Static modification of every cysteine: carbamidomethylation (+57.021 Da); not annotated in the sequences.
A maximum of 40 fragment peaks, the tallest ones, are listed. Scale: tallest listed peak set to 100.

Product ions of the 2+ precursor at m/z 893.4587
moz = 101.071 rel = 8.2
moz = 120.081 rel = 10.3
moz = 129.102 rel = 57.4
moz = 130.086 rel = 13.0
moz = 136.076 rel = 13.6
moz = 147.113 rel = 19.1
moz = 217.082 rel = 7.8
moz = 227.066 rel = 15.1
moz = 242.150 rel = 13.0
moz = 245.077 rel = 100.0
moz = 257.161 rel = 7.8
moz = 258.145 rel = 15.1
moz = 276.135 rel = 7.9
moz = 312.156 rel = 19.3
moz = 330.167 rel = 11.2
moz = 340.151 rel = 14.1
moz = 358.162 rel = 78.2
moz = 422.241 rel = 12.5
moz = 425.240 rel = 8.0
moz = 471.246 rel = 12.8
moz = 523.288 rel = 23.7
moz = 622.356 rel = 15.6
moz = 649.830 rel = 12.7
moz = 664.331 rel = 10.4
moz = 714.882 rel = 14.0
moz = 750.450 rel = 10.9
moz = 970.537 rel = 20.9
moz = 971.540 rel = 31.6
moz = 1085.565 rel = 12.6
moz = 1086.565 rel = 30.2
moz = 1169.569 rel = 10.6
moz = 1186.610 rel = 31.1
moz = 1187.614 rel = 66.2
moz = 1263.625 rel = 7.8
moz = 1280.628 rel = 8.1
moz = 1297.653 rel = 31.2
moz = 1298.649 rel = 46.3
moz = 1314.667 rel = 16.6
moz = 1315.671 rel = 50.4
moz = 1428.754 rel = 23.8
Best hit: unassigned

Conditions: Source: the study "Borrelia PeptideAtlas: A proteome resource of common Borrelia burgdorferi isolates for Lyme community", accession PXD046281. The sample was obtained from Borreliella burgdorferi. Recorded for this sample: run type: fraction series; strain: B31-5A4; extract: total proteome, high pH reversed-phase fractionation; fraction: fraction 1.